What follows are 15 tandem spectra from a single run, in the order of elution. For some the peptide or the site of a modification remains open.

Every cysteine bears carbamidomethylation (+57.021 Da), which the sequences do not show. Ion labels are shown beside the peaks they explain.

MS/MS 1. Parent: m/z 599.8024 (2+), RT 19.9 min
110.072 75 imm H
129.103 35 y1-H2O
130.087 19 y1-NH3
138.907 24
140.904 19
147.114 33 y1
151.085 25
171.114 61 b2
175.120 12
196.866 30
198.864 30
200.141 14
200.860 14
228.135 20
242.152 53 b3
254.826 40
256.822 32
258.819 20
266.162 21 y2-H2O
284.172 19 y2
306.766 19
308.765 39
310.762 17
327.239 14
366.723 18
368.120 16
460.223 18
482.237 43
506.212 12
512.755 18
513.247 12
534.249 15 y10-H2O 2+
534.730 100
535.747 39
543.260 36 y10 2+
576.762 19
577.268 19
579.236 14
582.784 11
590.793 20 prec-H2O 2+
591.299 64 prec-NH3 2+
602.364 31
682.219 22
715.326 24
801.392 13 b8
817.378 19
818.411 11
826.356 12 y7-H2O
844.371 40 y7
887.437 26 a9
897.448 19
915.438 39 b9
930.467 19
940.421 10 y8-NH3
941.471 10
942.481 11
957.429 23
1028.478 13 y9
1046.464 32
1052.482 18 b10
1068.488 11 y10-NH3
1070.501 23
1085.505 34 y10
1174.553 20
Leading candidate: IGAIEASHNHK and a sodium ion in place of a proton (+21.982 Da), position not fixed by the fragments
Assignment confidence: high
Next best: none

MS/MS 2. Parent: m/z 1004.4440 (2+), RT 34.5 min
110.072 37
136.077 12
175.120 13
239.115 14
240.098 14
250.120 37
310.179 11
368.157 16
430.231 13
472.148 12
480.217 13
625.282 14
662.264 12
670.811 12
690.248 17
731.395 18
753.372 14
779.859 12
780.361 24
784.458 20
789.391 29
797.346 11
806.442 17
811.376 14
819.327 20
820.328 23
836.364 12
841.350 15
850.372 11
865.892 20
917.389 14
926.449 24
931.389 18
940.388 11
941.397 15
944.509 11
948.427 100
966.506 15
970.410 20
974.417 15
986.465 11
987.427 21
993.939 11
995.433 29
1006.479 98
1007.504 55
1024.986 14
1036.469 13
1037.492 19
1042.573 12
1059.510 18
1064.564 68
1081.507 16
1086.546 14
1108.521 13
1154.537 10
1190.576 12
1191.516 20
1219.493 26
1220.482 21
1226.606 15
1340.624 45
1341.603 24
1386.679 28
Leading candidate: no confident match

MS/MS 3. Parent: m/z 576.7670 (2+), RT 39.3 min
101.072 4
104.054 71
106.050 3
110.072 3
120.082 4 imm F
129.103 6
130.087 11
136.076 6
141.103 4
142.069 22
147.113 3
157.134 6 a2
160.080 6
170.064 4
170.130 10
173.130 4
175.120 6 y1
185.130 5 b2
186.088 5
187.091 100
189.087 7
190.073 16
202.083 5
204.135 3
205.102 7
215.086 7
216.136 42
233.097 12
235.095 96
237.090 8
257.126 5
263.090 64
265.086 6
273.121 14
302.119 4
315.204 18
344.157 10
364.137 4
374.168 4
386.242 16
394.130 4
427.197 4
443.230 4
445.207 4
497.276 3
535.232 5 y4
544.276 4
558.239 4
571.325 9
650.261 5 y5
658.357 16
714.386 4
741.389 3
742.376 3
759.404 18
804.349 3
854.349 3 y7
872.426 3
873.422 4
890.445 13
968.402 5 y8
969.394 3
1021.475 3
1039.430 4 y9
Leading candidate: IANGFDEACR
Assignment confidence: moderate
Next best: none

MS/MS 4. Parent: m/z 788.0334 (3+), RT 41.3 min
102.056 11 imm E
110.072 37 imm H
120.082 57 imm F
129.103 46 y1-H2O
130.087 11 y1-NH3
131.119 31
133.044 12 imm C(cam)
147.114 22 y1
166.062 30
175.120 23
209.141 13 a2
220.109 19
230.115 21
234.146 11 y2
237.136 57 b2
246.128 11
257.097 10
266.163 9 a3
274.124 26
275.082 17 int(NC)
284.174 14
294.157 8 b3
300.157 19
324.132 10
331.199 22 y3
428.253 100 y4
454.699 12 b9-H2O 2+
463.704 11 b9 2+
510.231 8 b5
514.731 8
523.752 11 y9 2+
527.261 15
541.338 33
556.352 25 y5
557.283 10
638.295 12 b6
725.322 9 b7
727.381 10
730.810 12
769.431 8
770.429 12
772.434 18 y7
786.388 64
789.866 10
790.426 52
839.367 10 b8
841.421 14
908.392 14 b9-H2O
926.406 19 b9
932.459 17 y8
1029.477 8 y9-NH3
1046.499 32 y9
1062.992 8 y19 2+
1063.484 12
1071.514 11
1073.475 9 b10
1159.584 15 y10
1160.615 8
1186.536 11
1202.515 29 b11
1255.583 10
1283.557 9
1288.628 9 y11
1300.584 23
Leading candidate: VHGTDQSNSFEINCTDKPPSK picked at isotope +1
Assignment confidence: very high
Next best: none
Modified residues: only the fixed ones
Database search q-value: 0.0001

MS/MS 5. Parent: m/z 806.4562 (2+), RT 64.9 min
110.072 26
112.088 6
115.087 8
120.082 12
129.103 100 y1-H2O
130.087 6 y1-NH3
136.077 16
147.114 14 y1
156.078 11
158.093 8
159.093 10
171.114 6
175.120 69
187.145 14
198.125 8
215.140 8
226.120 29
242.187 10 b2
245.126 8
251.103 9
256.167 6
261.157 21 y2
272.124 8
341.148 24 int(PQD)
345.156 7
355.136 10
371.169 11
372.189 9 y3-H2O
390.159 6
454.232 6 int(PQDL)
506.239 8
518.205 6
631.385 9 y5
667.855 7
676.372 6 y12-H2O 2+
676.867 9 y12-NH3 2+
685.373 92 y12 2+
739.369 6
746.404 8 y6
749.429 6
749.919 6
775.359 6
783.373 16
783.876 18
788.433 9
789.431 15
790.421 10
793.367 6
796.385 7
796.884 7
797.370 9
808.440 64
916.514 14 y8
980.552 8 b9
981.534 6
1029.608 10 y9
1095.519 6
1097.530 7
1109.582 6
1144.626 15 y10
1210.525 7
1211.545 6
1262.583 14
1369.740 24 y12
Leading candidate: LKPQDLGIDKIENK picked at isotope +1
Assignment confidence: high
Next best: none
Modified residues: none

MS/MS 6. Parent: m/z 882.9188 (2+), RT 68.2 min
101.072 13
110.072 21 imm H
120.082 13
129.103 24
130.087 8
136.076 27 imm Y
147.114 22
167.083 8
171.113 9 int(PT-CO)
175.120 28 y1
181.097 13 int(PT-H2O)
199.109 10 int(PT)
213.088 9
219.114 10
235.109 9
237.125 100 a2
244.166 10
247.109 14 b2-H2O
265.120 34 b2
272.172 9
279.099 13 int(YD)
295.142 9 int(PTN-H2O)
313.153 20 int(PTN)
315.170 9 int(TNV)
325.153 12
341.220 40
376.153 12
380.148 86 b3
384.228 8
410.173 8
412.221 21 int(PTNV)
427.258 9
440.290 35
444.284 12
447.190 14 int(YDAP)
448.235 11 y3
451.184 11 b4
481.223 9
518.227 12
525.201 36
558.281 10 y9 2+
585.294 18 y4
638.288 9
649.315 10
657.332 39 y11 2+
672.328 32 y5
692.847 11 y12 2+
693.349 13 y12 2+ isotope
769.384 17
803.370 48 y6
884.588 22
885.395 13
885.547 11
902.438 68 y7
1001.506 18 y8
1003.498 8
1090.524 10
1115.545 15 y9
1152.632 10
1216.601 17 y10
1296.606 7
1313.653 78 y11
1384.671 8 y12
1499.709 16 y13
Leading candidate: TYDAPTNVVMSHCLR picked at isotope +1
Assignment confidence: very high
Next best: none
Modified residues: only the fixed ones
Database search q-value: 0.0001

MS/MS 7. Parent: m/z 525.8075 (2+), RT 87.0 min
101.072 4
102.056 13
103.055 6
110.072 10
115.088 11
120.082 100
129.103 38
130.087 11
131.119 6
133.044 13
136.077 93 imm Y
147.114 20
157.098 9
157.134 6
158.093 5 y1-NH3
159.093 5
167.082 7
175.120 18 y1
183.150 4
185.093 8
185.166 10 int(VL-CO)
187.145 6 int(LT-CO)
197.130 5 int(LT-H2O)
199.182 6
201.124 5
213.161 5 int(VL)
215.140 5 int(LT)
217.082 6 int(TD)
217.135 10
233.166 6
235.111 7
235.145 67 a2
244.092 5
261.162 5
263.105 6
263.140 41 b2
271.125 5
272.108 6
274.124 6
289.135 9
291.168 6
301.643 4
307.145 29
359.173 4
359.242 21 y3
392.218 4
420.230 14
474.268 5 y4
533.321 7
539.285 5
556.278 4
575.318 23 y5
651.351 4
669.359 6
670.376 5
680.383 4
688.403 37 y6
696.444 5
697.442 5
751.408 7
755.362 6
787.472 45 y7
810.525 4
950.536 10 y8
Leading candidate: VYVLTDALR picked at isotope +1
Assignment confidence: very high
Next best: none
Modified residues: none
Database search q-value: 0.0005

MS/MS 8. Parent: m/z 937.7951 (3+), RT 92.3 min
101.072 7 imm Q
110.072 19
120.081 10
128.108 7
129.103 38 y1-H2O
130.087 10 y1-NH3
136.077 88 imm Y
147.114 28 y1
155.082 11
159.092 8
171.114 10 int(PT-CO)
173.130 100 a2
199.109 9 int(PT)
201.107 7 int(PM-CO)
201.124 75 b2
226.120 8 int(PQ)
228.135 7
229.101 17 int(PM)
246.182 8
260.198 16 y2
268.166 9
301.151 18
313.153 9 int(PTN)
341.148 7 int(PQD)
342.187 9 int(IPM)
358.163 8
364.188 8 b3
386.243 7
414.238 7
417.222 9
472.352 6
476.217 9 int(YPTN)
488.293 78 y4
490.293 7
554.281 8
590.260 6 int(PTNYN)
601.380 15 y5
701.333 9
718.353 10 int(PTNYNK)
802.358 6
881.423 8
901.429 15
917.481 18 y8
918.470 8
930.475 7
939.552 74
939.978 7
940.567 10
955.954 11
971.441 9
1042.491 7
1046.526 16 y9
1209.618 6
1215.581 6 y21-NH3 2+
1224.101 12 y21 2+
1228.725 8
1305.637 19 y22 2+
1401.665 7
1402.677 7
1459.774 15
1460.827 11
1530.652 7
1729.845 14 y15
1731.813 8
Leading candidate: TVYPTNYNKPQDETLENSDIPMIK picked at isotope +1
Assignment confidence: high
Next best: none
Modified residues: none
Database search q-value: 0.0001

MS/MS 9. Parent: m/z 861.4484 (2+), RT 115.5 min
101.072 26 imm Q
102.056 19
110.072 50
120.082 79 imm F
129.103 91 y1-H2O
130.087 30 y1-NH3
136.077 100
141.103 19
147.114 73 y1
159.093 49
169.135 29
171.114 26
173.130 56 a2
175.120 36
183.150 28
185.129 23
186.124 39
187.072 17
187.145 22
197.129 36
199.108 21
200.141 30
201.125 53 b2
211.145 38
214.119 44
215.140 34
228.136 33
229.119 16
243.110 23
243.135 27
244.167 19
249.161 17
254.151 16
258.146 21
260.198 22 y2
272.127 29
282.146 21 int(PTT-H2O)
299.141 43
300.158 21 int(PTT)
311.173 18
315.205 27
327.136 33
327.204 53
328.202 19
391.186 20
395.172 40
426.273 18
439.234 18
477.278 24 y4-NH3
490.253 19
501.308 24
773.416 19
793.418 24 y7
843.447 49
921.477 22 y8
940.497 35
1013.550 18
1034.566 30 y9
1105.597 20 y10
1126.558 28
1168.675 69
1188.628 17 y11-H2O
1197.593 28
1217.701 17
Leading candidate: SLDPTTALQNANSFIK picked at isotope +2
Assignment confidence: moderate
Next best: none

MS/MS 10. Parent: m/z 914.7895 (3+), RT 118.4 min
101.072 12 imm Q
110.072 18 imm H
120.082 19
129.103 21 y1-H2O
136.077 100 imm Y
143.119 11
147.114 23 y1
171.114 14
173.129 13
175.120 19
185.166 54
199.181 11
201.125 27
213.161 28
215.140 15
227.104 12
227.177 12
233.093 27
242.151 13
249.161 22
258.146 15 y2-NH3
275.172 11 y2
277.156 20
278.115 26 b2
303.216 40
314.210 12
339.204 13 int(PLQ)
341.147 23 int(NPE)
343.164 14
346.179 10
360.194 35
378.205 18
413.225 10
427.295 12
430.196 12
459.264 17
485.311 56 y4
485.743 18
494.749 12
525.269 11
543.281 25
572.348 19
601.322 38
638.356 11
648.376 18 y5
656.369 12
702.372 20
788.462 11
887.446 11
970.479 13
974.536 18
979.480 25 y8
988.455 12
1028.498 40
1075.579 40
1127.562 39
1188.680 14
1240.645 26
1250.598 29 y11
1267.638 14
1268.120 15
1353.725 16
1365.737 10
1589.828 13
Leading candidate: YNPENPQHAITILGDVTDDYPLQK picked at isotope +1
Assignment confidence: high
Next best: none
Modified residues: none
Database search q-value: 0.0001

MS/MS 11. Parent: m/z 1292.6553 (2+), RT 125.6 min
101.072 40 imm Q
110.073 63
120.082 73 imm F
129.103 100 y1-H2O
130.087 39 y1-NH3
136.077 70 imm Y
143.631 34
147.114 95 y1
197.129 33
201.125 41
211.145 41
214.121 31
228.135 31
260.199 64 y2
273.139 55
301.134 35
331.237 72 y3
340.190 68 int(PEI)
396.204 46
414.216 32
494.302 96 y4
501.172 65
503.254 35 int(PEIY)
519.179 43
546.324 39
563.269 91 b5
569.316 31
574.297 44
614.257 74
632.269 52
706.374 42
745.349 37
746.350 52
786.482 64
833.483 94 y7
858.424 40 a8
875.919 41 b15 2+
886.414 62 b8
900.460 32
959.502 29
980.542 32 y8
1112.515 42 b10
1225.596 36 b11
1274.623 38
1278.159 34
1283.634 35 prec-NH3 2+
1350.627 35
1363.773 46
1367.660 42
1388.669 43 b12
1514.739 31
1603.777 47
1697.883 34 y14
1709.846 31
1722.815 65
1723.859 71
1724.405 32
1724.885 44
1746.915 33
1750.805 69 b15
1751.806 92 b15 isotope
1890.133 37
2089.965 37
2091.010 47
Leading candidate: TMSSRPPEPEIYSQFPLEYALK picked at isotope +1
Assignment confidence: very high
Next best: none
Modified residues: none
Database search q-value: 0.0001

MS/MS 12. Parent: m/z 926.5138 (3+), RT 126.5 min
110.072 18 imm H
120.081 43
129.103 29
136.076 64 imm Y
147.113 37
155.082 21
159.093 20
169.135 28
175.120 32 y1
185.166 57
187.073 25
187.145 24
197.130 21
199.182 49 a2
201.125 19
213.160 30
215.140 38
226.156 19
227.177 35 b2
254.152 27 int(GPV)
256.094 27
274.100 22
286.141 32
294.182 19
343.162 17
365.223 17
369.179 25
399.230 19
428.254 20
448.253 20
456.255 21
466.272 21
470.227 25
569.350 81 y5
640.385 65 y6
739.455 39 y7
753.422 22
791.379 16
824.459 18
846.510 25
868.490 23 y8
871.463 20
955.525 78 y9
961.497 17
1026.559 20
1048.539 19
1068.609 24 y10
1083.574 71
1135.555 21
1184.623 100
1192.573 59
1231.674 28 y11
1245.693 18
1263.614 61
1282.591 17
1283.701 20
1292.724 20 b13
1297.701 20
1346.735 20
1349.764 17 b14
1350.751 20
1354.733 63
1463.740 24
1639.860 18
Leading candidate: IIEGLAVGHTTSIGPVYLSEVAPSPIR picked at isotope +1
Assignment confidence: high
Next best: none
Modified residues: none
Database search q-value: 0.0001

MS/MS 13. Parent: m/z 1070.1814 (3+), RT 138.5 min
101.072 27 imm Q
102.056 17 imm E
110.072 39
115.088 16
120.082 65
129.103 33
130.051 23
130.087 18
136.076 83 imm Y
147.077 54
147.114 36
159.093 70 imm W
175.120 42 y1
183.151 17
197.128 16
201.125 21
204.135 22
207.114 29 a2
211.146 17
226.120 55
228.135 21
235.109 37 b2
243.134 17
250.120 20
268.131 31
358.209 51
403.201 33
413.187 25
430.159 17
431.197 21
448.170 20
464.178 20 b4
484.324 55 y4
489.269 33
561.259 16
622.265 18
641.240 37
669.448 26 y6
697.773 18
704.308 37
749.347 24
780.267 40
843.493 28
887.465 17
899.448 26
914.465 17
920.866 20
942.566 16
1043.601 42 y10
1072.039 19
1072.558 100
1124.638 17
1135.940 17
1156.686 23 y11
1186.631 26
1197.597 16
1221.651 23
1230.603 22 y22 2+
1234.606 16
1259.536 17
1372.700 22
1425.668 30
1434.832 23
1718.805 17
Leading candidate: AYNDWVVQCTWEGDN(+0.98)NVLGMSVGKPIVR
Assignment confidence: very low
Next best: AYNDWVVQCTWEGDNN(+0.98)VLGMSVGKPIVR (very low); AYNDWVVQ(+0.98)CTWEGDNNVLGMSVGKPIVR (very low)
Localization is not certain.

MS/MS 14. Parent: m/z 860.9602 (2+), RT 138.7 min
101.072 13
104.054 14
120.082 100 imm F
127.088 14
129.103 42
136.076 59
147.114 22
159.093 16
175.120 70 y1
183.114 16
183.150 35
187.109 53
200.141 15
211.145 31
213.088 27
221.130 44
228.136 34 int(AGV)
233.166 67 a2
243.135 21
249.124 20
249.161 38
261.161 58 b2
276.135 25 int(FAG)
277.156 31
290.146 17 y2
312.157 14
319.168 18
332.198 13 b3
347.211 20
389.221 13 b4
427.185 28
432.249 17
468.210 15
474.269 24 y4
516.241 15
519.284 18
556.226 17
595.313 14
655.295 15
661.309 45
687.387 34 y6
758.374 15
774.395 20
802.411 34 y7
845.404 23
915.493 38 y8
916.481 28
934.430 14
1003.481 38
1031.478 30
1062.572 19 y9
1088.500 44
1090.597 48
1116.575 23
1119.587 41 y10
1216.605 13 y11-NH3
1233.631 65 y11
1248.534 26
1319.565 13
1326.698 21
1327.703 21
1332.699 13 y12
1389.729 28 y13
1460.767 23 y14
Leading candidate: IFAGVNGFLDNVALDR
Assignment confidence: very high
Next best: none
Modified residues: none
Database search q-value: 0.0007
Specificity: one end was not made by the enzyme

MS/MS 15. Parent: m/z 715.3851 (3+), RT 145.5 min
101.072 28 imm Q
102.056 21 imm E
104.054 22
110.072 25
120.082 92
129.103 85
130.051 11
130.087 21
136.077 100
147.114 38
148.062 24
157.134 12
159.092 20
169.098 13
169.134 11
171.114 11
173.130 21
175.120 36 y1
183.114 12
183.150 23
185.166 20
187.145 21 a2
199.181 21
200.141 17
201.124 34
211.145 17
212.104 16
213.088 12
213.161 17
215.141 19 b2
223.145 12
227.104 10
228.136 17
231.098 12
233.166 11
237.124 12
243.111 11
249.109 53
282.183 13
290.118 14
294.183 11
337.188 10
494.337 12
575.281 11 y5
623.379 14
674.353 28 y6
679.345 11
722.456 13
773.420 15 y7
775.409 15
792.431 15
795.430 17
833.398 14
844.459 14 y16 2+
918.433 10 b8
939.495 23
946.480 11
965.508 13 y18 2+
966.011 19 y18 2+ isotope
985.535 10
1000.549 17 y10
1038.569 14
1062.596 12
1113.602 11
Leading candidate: LTNQVNPEILGGLVVEVGDR plus a sodium ion in place of a proton (+21.982 Da), site not determined
Assignment confidence: low
Next best: none

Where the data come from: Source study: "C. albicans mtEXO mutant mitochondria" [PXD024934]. The sample was obtained from Candida albicans. Conditions of this sample: material: isolated mitochondria; extract: FASP trypsin digest. Enzyme: trypsin. The peptide ions were fragmented by HCD; the mass spectrometer was LTQ Orbitrap Elite.